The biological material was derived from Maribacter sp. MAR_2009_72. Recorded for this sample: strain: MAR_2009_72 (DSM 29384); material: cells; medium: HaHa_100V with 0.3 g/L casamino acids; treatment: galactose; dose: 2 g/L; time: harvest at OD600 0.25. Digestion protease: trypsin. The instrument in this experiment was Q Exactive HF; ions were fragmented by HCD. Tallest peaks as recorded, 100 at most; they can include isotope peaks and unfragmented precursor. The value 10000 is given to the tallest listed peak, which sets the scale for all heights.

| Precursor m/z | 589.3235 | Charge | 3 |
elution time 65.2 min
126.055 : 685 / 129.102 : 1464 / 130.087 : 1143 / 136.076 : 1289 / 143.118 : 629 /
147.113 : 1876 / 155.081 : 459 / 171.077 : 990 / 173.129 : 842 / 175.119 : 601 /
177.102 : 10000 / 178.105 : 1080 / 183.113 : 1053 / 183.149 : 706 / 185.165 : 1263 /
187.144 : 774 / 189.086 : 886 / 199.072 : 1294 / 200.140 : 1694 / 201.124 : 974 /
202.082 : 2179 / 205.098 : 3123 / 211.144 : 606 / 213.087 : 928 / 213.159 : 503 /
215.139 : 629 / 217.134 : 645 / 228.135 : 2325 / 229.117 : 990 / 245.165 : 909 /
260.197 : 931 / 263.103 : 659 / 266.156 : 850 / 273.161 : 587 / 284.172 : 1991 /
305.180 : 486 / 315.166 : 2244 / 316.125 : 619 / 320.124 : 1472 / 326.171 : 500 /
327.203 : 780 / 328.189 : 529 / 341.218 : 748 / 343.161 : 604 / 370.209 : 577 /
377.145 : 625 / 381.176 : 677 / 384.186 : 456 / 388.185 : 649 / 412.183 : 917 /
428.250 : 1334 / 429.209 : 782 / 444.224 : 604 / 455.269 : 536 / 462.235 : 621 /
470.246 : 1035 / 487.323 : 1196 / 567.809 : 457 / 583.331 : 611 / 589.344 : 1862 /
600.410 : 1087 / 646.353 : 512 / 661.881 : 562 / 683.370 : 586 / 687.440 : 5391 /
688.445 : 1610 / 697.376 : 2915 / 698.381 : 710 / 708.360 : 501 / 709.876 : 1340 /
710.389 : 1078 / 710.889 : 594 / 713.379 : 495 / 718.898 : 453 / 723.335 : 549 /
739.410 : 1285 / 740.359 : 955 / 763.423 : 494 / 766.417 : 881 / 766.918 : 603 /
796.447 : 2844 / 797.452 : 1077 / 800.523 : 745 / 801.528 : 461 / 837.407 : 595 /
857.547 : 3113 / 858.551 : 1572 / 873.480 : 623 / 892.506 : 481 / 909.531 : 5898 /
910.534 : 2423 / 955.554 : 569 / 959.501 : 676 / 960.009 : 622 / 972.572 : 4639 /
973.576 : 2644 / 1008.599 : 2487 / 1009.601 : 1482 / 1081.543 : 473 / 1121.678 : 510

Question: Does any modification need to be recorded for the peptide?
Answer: None to report.

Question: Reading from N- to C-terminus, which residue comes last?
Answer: Lysine (K)

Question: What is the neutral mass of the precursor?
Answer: That works out to 1764.949 Da: (m/z − 1.00728) × 3.

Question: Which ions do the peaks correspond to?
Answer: 147.113 = y1, 284.172 = y2, 470.246 = y3, 583.331 = y4, 697.376 = y5, 796.447 = y6, 909.531 = y7, 455.269 = y7^2, 1008.599 = y8, 1121.678 = y9, 661.881 = y11^2, 718.898 = y12^2, 129.102 = y1-H2O, 130.087 = y1-NH3, 892.506 = y7-NH3, 710.389 = y12-NH3^2, 199.072 = b2-H2O, 740.359 = b7-H2O, 189.086 = a2, 315.166 = internal-SLN, 316.125 = internal-NSN, 327.203 = internal-NLV, 429.209 = internal-LNSN, 698.381 = y5 isotope, 710.889 = y12-NH3^2 isotope, 797.452 = y6 isotope, 910.534 = y7 isotope, 1009.601 = y8 isotope

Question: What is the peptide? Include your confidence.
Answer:
1. ESLNSNLVLVNLWHK - 99%
Probable second peptide in the scan: GFDGLSINLIK, 2+, precursor 588.84. Ions: 205.098 = b2, 260.197 = y2, 320.124 = b3, 377.145 = b4, 487.323 = y4, 600.410 = y5, 687.440 = y6, 800.523 = y7, 857.547 = y8, 972.572 = y9